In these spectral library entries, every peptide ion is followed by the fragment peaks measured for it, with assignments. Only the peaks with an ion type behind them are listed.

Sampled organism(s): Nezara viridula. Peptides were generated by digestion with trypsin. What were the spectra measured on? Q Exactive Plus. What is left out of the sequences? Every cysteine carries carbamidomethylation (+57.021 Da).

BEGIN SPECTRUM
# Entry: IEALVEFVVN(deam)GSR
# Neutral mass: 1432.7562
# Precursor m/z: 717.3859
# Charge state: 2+
mz 120.081 intens 0.206 [Imm-F]
mz 157.134 intens 0.126 [int. AL-CO]
mz 175.119 intens 0.127 [y(1)]
mz 185.128 intens 0.169 [int. AL]
mz 185.165 intens 0.038 [int. LV-CO]
mz 201.087 intens 0.052 [int. EA]
mz 201.123 intens 0.093 [int. VE-CO]
mz 213.159 intens 0.055 [int. LV]
mz 215.139 intens 0.379 [a(2)]
mz 225.123 intens 0.040 [b(2)-H2O]
mz 229.118 intens 0.053 [int. VE]
mz 243.133 intens 0.629 [b(2)]
mz 284.196 intens 0.033 [int. ALV]
mz 314.170 intens 1.000 [b(3)]
mz 319.171 intens 0.481 [y(3)]
mz 342.202 intens 0.057 [int. LVE]
mz 376.187 intens 0.031 [int. VEF]
mz 399.260 intens 0.153 [a(4)]
mz 417.167 intens 0.038 [y(4)-NH3]
mz 427.255 intens 0.177 [b(4)]
mz 434.198 intens 0.410 [y(4)]
mz 498.329 intens 0.037 [a(5)]
mz 526.323 intens 0.048 [b(5)]
mz 533.265 intens 0.313 [y(5)]
mz 632.336 intens 0.263 [y(6)]
mz 779.402 intens 0.540 [y(7)]
mz 908.444 intens 0.899 [y(8)]
mz 1007.511 intens 0.706 [y(9)]
mz 1120.592 intens 0.160 [y(10)]
mz 1191.633 intens 0.340 [y(11)]
END SPECTRUM
P(correct): 99%

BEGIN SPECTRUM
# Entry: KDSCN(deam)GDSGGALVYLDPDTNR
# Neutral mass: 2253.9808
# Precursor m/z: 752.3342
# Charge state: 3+
mz 175.119 intens 0.021 [y(1)]
mz 185.164 intens 0.019 [int. LV-CO]
mz 213.159 intens 0.015 [int. LV]
mz 235.144 intens 0.040 [int. VY-CO]
mz 249.159 intens 0.080 [int. YL-CO]
mz 263.139 intens 0.034 [int. VY]
mz 277.154 intens 0.031 [int. YL]
mz 288.082 intens 0.012 [int. N(deam)GD]
mz 301.648 intens 0.063 [y(5)++]
mz 359.160 intens 0.013 [y(6)++]
mz 376.221 intens 0.015 [int. LVY]
mz 390.208 intens 0.147 [y(3)]
mz 392.181 intens 0.050 [int. YLD]
mz 481.171 intens 0.014 [b(10)-H2O++]
mz 490.172 intens 0.028 [b(10)++]
mz 491.188 intens 0.022 [b(4)]
mz 491.251 intens 0.011 [int. VYLD]
mz 497.235 intens 0.017 [y(8)++]
mz 505.236 intens 0.026 [y(4)]
mz 516.686 intens 0.034 [b(11)-H2O++]
mz 525.693 intens 0.068 [b(11)++]
mz 573.229 intens 0.038 [b(12)-H2O++]
mz 582.234 intens 0.100 [b(12)++]
mz 584.274 intens 0.014 [y(5)-H2O]
mz 585.265 intens 0.027 [y(5)-NH3]
mz 602.288 intens 1.000 [y(5)]
mz 606.217 intens 0.022 [b(5)]
mz 622.764 intens 0.016 [b(13)-H2O++]
mz 631.771 intens 0.044 [b(13)++]
mz 699.305 intens 0.016 [y(6)-H2O]
mz 700.293 intens 0.017 [y(6)-NH3]
mz 717.315 intens 0.329 [y(6)]
mz 778.264 intens 0.029 [b(7)]
mz 830.399 intens 0.254 [y(7)]
mz 961.328 intens 0.018 [b(10)-H2O]
mz 976.440 intens 0.013 [y(8)-NH3]
mz 979.339 intens 0.078 [b(10)]
mz 993.462 intens 0.431 [y(8)]
mz 1022.379 intens 0.019 [a(11)]
mz 1032.368 intens 0.033 [b(11)-H2O]
mz 1050.378 intens 0.378 [b(11)]
mz 1092.532 intens 0.124 [y(9)]
mz 1135.473 intens 0.020 [a(12)]
mz 1163.463 intens 0.314 [b(12)]
mz 1205.617 intens 0.015 [y(10)]
mz 1244.527 intens 0.016 [b(13)-H2O]
mz 1262.529 intens 0.174 [b(13)]
mz 1425.594 intens 0.030 [b(14)]
END SPECTRUM
P(correct): 98%

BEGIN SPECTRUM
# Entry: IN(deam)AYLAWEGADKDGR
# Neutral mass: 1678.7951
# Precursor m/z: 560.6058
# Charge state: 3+
mz 136.076 intens 1.000 [Imm-Y]
mz 159.078 intens 0.078 [int. N(deam)A-CO]
mz 159.091 intens 0.444 [Imm-W]
mz 175.118 intens 0.109 [y(1)]
mz 185.127 intens 0.064 [int. LA]
mz 187.071 intens 0.064 [int. N(deam)A]
mz 229.117 intens 0.407 [b(2)]
mz 232.140 intens 0.697 [y(2)]
mz 249.159 intens 0.478 [int. YL-CO]
mz 277.154 intens 0.275 [int. YL]
mz 300.154 intens 0.099 [b(3)]
mz 347.166 intens 0.069 [y(3)]
mz 348.191 intens 0.249 [int. AYL]
mz 350.134 intens 0.375 [int. N(deam)AY]
mz 435.222 intens 0.097 [a(4)]
mz 463.222 intens 0.207 [b(4)]
mz 475.260 intens 0.204 [y(4)]
mz 517.240 intens 0.329 [y(9)++]
mz 552.756 intens 0.382 [y(10)++]
mz 590.292 intens 0.070 [y(5)]
mz 609.297 intens 0.324 [y(11)++]
mz 661.319 intens 0.074 [y(6)]
mz 690.835 intens 0.396 [y(12)++]
mz 718.349 intens 0.830 [y(7)]
mz 726.346 intens 0.200 [y(13)++]
mz 783.861 intens 0.696 [y(14)++]
mz 829.379 intens 0.065 [y(8)-H2O]
mz 847.393 intens 0.625 [y(8)]
mz 1033.468 intens 0.756 [y(9)]
mz 1104.501 intens 0.596 [y(10)]
mz 1217.591 intens 0.096 [y(11)]
END SPECTRUM
P(correct): 99%

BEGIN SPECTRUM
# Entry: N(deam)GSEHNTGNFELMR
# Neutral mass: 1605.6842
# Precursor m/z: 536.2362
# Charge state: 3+
mz 120.081 intens 0.894 [Imm-F]
mz 145.060 intens 0.146 [a(2)]
mz 172.071 intens 0.101 [int. GN]
mz 173.056 intens 0.163 [b(2)]
mz 175.119 intens 0.325 [y(1)]
mz 249.122 intens 0.093 [int. FE-CO]
mz 252.109 intens 0.061 [int. HN]
mz 277.118 intens 0.109 [int. FE]
mz 289.131 intens 0.085 [y(2)-NH3]
mz 306.159 intens 0.308 [y(2)]
mz 390.651 intens 0.070 [b(8)-H2O++]
mz 419.243 intens 1.000 [y(3)]
mz 530.279 intens 0.152 [y(4)-H2O]
mz 548.285 intens 0.706 [y(4)]
mz 609.791 intens 0.072 [y(10)++]
mz 640.229 intens 0.082 [b(6)]
mz 695.354 intens 0.461 [y(5)]
mz 780.297 intens 0.062 [b(8)-H2O]
mz 798.299 intens 0.199 [b(8)]
mz 809.393 intens 0.140 [y(6)]
mz 849.395 intens 0.088 [y(7)-NH3]
mz 866.416 intens 0.080 [y(7)]
mz 894.339 intens 0.070 [b(9)-H2O]
mz 895.322 intens 0.099 [b(9)-NH3]
mz 912.343 intens 0.255 [b(9)]
END SPECTRUM
P(correct): 98%

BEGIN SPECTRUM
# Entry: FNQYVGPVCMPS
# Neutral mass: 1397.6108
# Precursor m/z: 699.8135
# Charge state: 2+
mz 101.071 intens 0.081 [Imm-Q]
mz 104.053 intens 0.061 [Imm-M]
mz 120.081 intens 0.075 [Imm-F]
mz 133.043 intens 0.061 [Imm-C(cam)]
mz 136.076 intens 0.100 [Imm-Y]
mz 203.102 intens 1.000 [y(2)]
mz 243.109 intens 0.061 [int. NQ]
mz 254.150 intens 0.035 [int. VGP]
mz 262.118 intens 0.082 [b(2)]
mz 264.083 intens 0.031 [int. CM-CO]
mz 292.078 intens 0.063 [int. CM]
mz 292.129 intens 0.030 [int. QY]
mz 334.143 intens 0.089 [y(3)]
mz 357.155 intens 0.048 [int. PVC]
mz 390.177 intens 0.136 [b(3)]
mz 391.194 intens 0.028 [int. QYV]
mz 406.173 intens 0.046 [int. NQY]
mz 414.179 intens 0.052 [int. GPVC]
mz 494.174 intens 0.016 [y(4)]
mz 505.237 intens 0.033 [int. NQYV]
mz 536.214 intens 0.031 [b(4)-NH3]
mz 553.239 intens 0.110 [b(4)]
mz 624.314 intens 0.036 [a(5)]
mz 635.282 intens 0.035 [b(5)-NH3]
mz 652.311 intens 0.068 [b(5)]
mz 690.294 intens 0.030 [y(6)]
mz 692.298 intens 0.036 [b(6)-NH3]
mz 709.327 intens 0.048 [b(6)]
mz 747.314 intens 0.087 [y(7)]
mz 905.449 intens 0.036 [b(8)]
mz 1065.487 intens 0.025 [b(9)]
END SPECTRUM
P(correct): 99%